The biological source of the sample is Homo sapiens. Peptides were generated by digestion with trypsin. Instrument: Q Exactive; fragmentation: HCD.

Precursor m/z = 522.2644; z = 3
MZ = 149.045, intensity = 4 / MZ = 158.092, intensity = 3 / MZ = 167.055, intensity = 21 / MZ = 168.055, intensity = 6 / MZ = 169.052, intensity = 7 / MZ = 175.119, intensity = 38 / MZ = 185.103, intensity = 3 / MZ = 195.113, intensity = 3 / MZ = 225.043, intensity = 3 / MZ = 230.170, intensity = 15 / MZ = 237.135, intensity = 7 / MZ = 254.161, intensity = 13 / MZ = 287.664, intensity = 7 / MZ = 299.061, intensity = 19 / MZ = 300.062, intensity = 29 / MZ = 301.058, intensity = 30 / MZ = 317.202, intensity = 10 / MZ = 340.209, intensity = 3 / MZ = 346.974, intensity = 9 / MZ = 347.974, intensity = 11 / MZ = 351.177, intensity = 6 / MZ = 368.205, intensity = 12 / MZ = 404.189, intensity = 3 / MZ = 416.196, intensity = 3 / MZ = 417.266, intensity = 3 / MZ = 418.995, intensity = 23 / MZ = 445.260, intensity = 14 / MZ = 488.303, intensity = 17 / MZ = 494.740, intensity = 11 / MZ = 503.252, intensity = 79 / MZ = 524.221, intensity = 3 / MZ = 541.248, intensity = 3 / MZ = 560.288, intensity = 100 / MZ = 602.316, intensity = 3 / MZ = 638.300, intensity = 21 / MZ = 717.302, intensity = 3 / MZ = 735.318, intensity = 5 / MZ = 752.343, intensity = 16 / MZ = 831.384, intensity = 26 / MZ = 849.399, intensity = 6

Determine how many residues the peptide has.
11 residues.

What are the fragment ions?
175.119	y1
404.189	y3
541.248	y4
638.300	y5
752.343	y6
503.252	y8++
317.202	b1
445.260	b2
560.288	b3
158.092	y1-NH3
524.221	y4-NH3
735.318	y6-NH3
494.740	y8-NH3++
417.266	a2
254.161	PR internal
368.205	PRN internal
602.316	PRNPH internal
230.170	intact tag

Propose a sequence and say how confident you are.
[TMT6plex]-SQDPRNPHNDR
Confidence in the match: 0.99

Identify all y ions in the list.
y1, y3, y4, y5, y6 and y8.

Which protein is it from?
Transketolase (TKT, P29401), residues 60 to 70.